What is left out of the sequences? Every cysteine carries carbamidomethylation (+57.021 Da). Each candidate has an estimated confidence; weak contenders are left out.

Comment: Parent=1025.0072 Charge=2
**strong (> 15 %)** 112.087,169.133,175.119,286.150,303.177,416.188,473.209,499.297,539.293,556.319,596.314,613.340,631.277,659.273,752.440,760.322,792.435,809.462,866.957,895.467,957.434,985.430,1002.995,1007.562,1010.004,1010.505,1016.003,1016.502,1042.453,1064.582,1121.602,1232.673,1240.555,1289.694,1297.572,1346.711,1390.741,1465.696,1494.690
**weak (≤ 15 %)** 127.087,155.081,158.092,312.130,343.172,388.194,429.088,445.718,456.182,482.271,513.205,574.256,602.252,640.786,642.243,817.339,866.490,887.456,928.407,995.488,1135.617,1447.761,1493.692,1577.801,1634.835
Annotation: 303.18 (y3 +ARG), 556.32 (y6 +PVG), 613.34 (y7 +G), 809.46 (y9 +PV), 866.49 (y10 +G), 1064.58 (y12 +PT), 1121.60 (y13 +G), 1289.69 (y15 +PA), 1346.71 (y16 +G), 1447.76 (y17 +T), 895.47 (y20(2+) +RGE), 416.19 (b4), 473.21 (b5 +G), 602.25 (b6 +E), 760.32 (b8 +TG), 928.41 (b10 +PA), 985.43 (b11 +G), 1240.56 (b14 +PTG), 1493.69 (b17 +PVG), 286.15 (y3-NH3), 343.17 (y4-NH3), 539.29 (y6-NH3), 596.31 (y7-NH3), 792.44 (y9-NH3), 456.18 (b5-NH3), 388.19 (a4), 574.26 (a6), 957.43 (a11), 1465.70 (a17), 1016.00 (prec-H2O(2+)), 1016.50 (prec-NH3(2+)), 127.09 (int. GP-CO), 155.08 (int. GP), 112.09 (imm R-NH3), 1494.69 (b17 M+1)
Peptide candidates:
1. SGDRGETGPAGPTGPVGPVGARG | 99%
Modifications: none
Molecular formula: C84H137N29O31
Mass error: -1.8 ppm
Explained intensity: 57%
Measured neutral mass: 2048.000 Da

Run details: The analysed material came from Homo sapiens. The spectra were recorded with HCD fragmentation.